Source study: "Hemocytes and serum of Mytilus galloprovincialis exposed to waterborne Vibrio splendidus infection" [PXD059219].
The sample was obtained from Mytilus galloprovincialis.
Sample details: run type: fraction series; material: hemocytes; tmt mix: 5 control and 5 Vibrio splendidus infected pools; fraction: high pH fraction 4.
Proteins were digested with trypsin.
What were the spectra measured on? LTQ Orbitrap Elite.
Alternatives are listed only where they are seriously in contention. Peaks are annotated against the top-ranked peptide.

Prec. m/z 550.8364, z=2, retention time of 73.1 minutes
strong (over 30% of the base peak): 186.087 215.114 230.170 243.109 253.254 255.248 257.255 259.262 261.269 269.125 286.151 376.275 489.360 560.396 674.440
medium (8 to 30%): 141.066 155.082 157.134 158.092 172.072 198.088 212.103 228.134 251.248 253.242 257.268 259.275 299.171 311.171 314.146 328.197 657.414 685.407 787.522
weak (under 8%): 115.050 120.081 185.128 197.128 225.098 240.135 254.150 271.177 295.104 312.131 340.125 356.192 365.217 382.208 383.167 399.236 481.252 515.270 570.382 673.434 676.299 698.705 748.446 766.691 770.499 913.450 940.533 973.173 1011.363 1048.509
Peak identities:
376.275 y1
489.360 y2
560.396 y3
674.440 y4
787.522 y5
186.087 b3
243.109 b4
314.146 b5
657.414 y4-NH3
770.499 y5-NH3
225.098 b4-H2O
158.092 a3
215.114 a4
286.151 a5
172.072 int(GGG)
299.171 int(ALN)
356.192 int(GALN)
230.170 whole tag
Proposed sequence: AGGGALNALK[TMT6plex] (high, 99%)
Modified residues: a TMT 6/10/11-plex tag on K10
Share of listed intensity explained: 52%
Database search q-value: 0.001
Organism: Mytilus galloprovincialis